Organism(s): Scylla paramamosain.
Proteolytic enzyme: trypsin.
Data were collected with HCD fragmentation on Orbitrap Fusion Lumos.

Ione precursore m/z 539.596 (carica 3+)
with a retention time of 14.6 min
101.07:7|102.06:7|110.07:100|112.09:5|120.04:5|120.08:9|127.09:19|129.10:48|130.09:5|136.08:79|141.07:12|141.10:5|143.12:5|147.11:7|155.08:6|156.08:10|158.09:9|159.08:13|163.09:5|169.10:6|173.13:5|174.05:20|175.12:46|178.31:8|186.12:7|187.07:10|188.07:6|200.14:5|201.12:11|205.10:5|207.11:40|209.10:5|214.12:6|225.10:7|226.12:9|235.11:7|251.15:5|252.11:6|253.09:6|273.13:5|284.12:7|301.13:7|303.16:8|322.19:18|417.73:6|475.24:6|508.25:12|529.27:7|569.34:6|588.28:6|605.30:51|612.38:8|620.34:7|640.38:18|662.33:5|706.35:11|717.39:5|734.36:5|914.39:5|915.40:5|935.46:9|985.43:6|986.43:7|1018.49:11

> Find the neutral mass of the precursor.
M = (m/z − 1.00728) × 3 = 1615.766 Da.

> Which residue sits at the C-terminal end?
Arginine, R.

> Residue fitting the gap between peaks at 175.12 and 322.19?
Observed 147.07, residue mass 147.07, matched to phenylalanine (F).

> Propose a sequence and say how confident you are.
AYTAKM(ox)TQTPGEFR (99%)

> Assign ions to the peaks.
101.07 is imm(Q); 102.06 is imm(E); 112.09 is imm(R-NH3); 120.08 is imm(F); 136.08 is imm(Y); 158.09 is y1-NH3; 175.12 is y1; 207.11 is a2; 226.12 is y3++; 235.11 is b2; 284.12 is internal PGE; 303.16 is y5++; 322.19 is y2; 508.25 is y4; 588.28 is y5-NH3; 605.30 is y5; 706.35 is y6; 935.46 is y8; 1018.49 is y9-CH4SO

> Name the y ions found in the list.
y1, y2, y3, y4, y5, y6 and y8.